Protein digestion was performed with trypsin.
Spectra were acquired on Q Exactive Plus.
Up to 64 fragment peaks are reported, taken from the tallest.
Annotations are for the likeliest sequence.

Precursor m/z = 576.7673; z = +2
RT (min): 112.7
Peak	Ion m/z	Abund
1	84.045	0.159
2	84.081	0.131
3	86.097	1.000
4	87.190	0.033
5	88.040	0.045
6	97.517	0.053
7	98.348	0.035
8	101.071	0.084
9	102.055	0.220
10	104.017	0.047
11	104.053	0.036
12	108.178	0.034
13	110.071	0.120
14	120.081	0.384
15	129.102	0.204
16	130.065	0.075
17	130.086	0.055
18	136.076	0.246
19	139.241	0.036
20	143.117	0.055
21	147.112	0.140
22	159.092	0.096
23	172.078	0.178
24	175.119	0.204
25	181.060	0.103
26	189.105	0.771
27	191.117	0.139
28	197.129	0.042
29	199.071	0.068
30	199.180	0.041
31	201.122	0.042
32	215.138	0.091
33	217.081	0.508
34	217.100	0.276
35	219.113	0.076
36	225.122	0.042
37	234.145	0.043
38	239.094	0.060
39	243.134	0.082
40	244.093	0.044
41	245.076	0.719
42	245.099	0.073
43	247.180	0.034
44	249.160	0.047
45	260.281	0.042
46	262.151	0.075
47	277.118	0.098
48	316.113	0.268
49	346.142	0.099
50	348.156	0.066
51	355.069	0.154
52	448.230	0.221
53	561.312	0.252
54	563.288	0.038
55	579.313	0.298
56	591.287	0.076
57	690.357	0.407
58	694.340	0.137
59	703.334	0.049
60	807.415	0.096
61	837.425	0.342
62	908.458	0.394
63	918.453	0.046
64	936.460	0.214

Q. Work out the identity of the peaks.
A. E-H2O immonium = 84.05, L/I immonium = 86.10, a1 = 88.04, E immonium = 102.06, F immonium = 120.08, W immonium = 159.09, y1 = 175.12, internal-AF-CO = 191.12, internal-EI-CO = 215.14, a2 = 217.08, internal-AF = 219.11, internal-EI-H2O = 225.12, internal-EI = 243.13, b2 = 245.08, y2 = 262.15, internal-FE = 277.12, b3 = 316.11, internal-EAF = 348.16, y3 = 448.23, y4 = 561.31, y5 = 690.36, y6 = 837.43, y7 = 908.46

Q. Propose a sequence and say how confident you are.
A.
1. DEAFEIWSR: 99%

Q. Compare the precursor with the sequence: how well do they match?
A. The deviation from the calculated m/z of 576.7696 is -4.1 ppm.

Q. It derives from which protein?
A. Methylenetetrahydrofolate reductase (NADH) 1 (MTHFR1, Q9SE60), residues 541 to 549 (shared; other genes: 1).

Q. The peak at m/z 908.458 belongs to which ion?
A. Assignment for m/z 908.458: y7, i.e. the last 7 residues (AFEIWSR), charge 1+.